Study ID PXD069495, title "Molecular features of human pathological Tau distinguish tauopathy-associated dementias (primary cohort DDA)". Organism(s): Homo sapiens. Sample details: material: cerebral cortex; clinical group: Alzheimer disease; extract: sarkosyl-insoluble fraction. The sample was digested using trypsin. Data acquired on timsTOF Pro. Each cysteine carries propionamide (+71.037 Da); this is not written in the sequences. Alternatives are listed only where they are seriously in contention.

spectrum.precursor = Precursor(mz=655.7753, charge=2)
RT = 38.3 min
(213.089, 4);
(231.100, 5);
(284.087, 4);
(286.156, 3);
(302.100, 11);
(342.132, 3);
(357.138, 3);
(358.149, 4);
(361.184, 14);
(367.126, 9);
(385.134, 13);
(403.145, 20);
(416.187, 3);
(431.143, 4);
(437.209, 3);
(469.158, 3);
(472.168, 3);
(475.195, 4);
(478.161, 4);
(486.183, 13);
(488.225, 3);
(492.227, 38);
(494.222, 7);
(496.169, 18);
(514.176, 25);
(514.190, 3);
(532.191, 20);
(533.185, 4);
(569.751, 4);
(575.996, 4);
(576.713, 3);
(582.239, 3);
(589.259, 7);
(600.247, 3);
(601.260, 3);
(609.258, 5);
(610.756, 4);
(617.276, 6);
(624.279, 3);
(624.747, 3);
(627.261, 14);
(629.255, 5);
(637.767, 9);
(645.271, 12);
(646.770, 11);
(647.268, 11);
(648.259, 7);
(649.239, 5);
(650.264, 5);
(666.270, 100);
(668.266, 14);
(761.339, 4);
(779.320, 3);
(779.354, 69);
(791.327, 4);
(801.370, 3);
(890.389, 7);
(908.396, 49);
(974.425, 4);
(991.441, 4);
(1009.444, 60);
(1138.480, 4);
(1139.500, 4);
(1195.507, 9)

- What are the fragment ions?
  y3 at 361.184 | y4 at 492.227 | y5 at 666.270 | y6 at 779.354 | y7 at 908.396 | y8 at 1009.444 | y9 at 1138.480 | y9^2 at 569.751 | y10 at 1195.507 | b3 at 302.100 | b4 at 403.145 | b5 at 532.191 | b6 at 645.271 | y4-17 at 475.195 | y5-18 at 648.259 | y5-17 at 649.239 | y6-18 at 761.339 | y7-18 at 890.389 | y8-18 at 991.441 | y10-18^2 at 589.259 | b3-18 at 284.087 | b4-18 at 385.134 | b5-18 at 514.176 | b6-18 at 627.261 | a6 at 617.276 | parent-18^2 at 646.770 | parent-17^2 at 647.268 | internal-ET-18 at 213.089 | internal-ET at 231.100

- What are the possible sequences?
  {"N[+0.9840]GETELCMEGR": 0.99}

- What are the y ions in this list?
  y3, y4, y5, y6, y7, y8, y9 and y10.

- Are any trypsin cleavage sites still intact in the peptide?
  Missed cleavages: none.